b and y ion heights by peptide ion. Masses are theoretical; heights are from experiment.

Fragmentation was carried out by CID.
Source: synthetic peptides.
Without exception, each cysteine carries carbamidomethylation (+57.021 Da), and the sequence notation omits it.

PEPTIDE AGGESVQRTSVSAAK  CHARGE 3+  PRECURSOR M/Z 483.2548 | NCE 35
147.113 -> I=1 [y1]
186.087 -> I=2 [b3]
218.150 -> I=1 [y2]
238.147 -> I=1 [y5^2]
281.663 -> I=1 [y6^2]
289.187 -> I=1 [y3]
315.130 -> I=7 [b4]
332.187 -> I=1 [y7^2]
376.219 -> I=3 [y4]
393.199 -> I=3 [b8^2]
402.162 -> I=2 [b5]
410.238 -> I=9 [y8^2]
443.723 -> I=2 [b9^2]
474.267 -> I=18 [y9^2]
475.287 -> I=9 [y5]
487.239 -> I=1 [b10^2]
501.230 -> I=2 [b6]
523.801 -> I=14 [y10^2]
536.773 -> I=1 [b11^2]
562.320 -> I=5 [y6]
567.317 -> I=40 [y11^2]
580.289 -> I=1 [b12^2]
615.807 -> I=2 [b13^2]
629.289 -> I=1 [b7]
631.839 -> I=14 [y12^2]
651.326 -> I=11 [b14^2]
660.349 -> I=100 [y13^2]
663.367 -> I=5 [y7]
688.860 -> I=65 [y14^2]
785.390 -> I=1 [b8]
819.468 -> I=1 [y8]
886.438 -> I=1 [b9]
947.527 -> I=1 [y9]
973.470 -> I=1 [b10]
1072.538 -> I=1 [b11]
1159.570 -> I=1 [b12]
1230.607 -> I=1 [b13]

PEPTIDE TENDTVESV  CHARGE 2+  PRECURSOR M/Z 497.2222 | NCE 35
205.118 -> I=44 [y2]
231.098 -> I=6 [b2]
334.161 -> I=100 [y3]
345.140 -> I=2 [b3]
433.229 -> I=2 [y4]
460.167 -> I=7 [b4]
534.277 -> I=1 [y5]
561.215 -> I=1 [b5]
649.304 -> I=2 [y6]
660.284 -> I=88 [b6]
763.347 -> I=6 [y7]
789.326 -> I=49 [b7]
876.358 -> I=15 [b8]
892.389 -> I=1 [y8]

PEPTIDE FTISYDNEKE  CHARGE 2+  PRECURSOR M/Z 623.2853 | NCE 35
249.123 -> I=22 [b2]
276.155 -> I=7 [y2]
362.207 -> I=2 [b3]
399.169 -> I=1 [y6^2]
405.198 -> I=3 [y3]
449.239 -> I=10 [b4]
499.227 -> I=29 [y8^2]
519.241 -> I=13 [y4]
549.751 -> I=8 [y9^2]
549.759 -> I=8 [b9^2]
612.303 -> I=2 [b5]
634.268 -> I=25 [y5]
727.330 -> I=9 [b6]
797.331 -> I=45 [y6]
841.373 -> I=2 [b7]
884.363 -> I=100 [y7]
970.415 -> I=10 [b8]
997.447 -> I=89 [y8]
1098.495 -> I=20 [y9]
1098.510 -> I=20 [b9]

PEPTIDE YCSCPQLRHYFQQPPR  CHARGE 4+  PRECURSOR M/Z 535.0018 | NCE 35
175.119 -> I=2 [y1]
185.116 -> I=1 [y3^2]
249.145 -> I=1 [y4^2]
272.172 -> I=2 [y2]
313.174 -> I=2 [y5^2]
324.101 -> I=10 [b2]
358.182 -> I=2 [y8^3]
369.224 -> I=17 [y3]
386.709 -> I=1 [y6^2]
401.511 -> I=1 [b9^3]
410.216 -> I=1 [y9^3]
411.133 -> I=1 [b3]
447.911 -> I=1 [y10^3]
455.866 -> I=4 [b10^3]
468.240 -> I=2 [y7^2]
490.597 -> I=1 [y11^3]
497.283 -> I=12 [y4]
504.889 -> I=8 [b11^3]
522.948 -> I=16 [y12^3]
536.770 -> I=1 [y8^2]
547.575 -> I=8 [b12^3]
571.164 -> I=1 [b4]
576.291 -> I=8 [y13^3]
590.261 -> I=13 [b13^3]
601.763 -> I=6 [b9^2]
605.302 -> I=100 [y14^3]
614.820 -> I=1 [y9^2]
622.612 -> I=4 [b14^3]
625.342 -> I=10 [y5]
658.646 -> I=39 [y15^3]
668.217 -> I=3 [b5]
671.362 -> I=3 [y10^2]
683.295 -> I=10 [b10^2]
735.392 -> I=1 [y11^2]
756.829 -> I=9 [b11^2]
772.410 -> I=2 [y6]
783.918 -> I=20 [y12^2]
796.275 -> I=1 [b6]
820.858 -> I=7 [b12^2]
863.933 -> I=1 [y13^2]
884.888 -> I=3 [b13^2]
933.414 -> I=1 [b14^2]
935.473 -> I=1 [y7]
981.941 -> I=1 [b15^2]
987.465 -> I=1 [y15^2]
1065.460 -> I=1 [b8]
1072.532 -> I=1 [y8]
1202.519 -> I=1 [b9]

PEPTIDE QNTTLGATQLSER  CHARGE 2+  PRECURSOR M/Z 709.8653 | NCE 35
243.109 -> I=3 [b2]
304.162 -> I=3 [y2]
344.156 -> I=3 [b3]
367.196 -> I=1 [y6^2]
391.194 -> I=20 [y3]
445.204 -> I=2 [b4]
487.767 -> I=2 [y9^2]
504.278 -> I=17 [y4]
538.291 -> I=2 [y10^2]
558.288 -> I=9 [b5]
588.815 -> I=1 [y11^2]
615.310 -> I=2 [b6]
632.336 -> I=19 [y5]
645.836 -> I=2 [y12^2]
686.347 -> I=4 [b7]
733.384 -> I=35 [y6]
787.394 -> I=2 [b8]
804.421 -> I=17 [y7]
861.442 -> I=100 [y8]
915.453 -> I=3 [b9]
974.527 -> I=22 [y9]
1028.537 -> I=3 [b10]
1075.574 -> I=9 [y10]
1115.569 -> I=3 [b11]
1176.622 -> I=12 [y11]
1244.612 -> I=2 [b12]
1290.665 -> I=1 [y12]

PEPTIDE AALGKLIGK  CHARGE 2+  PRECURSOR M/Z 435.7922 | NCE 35
143.081 -> I=5 [b2]
147.113 -> I=2 [y1]
204.134 -> I=9 [y2]
221.145 -> I=1 [b5^2]
256.166 -> I=3 [b3]
277.687 -> I=1 [b6^2]
279.702 -> I=1 [y5^2]
308.213 -> I=1 [y6^2]
313.187 -> I=2 [b4]
317.218 -> I=5 [y3]
334.229 -> I=1 [b7^2]
364.755 -> I=100 [y7^2]
400.274 -> I=34 [y8^2]
430.302 -> I=5 [y4]
441.282 -> I=1 [b5]
554.366 -> I=5 [b6]
558.397 -> I=6 [y5]
615.419 -> I=51 [y6]
667.450 -> I=13 [b7]
724.472 -> I=6 [b8]
728.503 -> I=31 [y7]
799.540 -> I=1 [y8]

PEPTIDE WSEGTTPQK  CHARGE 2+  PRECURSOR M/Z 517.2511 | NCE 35
147.113 -> I=1 [y1]
274.119 -> I=26 [b2]
275.171 -> I=4 [y2]
287.663 -> I=1 [y5^2]
372.224 -> I=53 [y3]
380.695 -> I=1 [y7^2]
403.161 -> I=6 [b3]
424.211 -> I=1 [y8^2]
460.183 -> I=3 [b4]
473.272 -> I=42 [y4]
561.230 -> I=3 [b5]
574.320 -> I=12 [y5]
631.341 -> I=57 [y6]
662.278 -> I=4 [b6]
759.331 -> I=1 [b7]
760.384 -> I=100 [y7]
847.416 -> I=33 [y8]
887.389 -> I=6 [b8]

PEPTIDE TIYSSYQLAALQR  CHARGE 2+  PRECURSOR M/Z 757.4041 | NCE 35
215.139 -> I=1 [b2]
303.178 -> I=16 [y2]
336.214 -> I=1 [y6^2]
378.202 -> I=6 [b3]
400.243 -> I=1 [y7^2]
416.262 -> I=39 [y3]
465.234 -> I=3 [b4]
481.775 -> I=1 [y8^2]
487.299 -> I=100 [y4]
525.291 -> I=2 [y9^2]
552.266 -> I=2 [b5]
558.336 -> I=50 [y5]
568.807 -> I=1 [y10^2]
650.338 -> I=78 [y11^2]
671.420 -> I=25 [y6]
706.880 -> I=1 [y12^2]
715.330 -> I=6 [b6]
799.478 -> I=24 [y7]
843.388 -> I=10 [b7]
956.472 -> I=21 [b8]
962.542 -> I=22 [y8]
1027.510 -> I=36 [b9]
1049.574 -> I=13 [y9]
1098.547 -> I=18 [b10]
1136.606 -> I=20 [y10]
1211.631 -> I=12 [b11]
1299.669 -> I=19 [y11]
1339.689 -> I=5 [b12]

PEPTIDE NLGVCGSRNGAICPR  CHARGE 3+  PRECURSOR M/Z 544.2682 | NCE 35
175.119 -> I=1 [y1]
228.134 -> I=7 [b2]
272.172 -> I=1 [y2]
273.147 -> I=1 [y4^2]
285.156 -> I=5 [b3]
308.665 -> I=1 [y5^2]
337.176 -> I=1 [y6^2]
384.224 -> I=4 [b4]
394.198 -> I=1 [y7^2]
422.708 -> I=2 [b8^2]
432.202 -> I=4 [y3]
472.248 -> I=1 [y8^2]
479.730 -> I=2 [b9^2]
508.241 -> I=5 [b10^2]
515.764 -> I=6 [y9^2]
543.759 -> I=1 [b11^2]
544.255 -> I=1 [b5]
544.275 -> I=1 [y10^2]
545.286 -> I=1 [y4]
600.301 -> I=4 [b12^2]
601.276 -> I=2 [b6]
616.324 -> I=4 [y5]
624.290 -> I=37 [y11^2]
673.824 -> I=8 [y12^2]
680.316 -> I=2 [b13^2]
688.308 -> I=1 [b7]
702.335 -> I=100 [y13^2]
728.843 -> I=1 [b14^2]
758.877 -> I=1 [y14^2]
787.388 -> I=2 [y7]
844.409 -> I=1 [b8]
943.489 -> I=1 [y8]
958.452 -> I=1 [b9]
1015.474 -> I=1 [b10]
1030.521 -> I=1 [y9]
1086.511 -> I=1 [b11]
1087.542 -> I=1 [y10]
1199.595 -> I=1 [b12]
1247.573 -> I=1 [y11]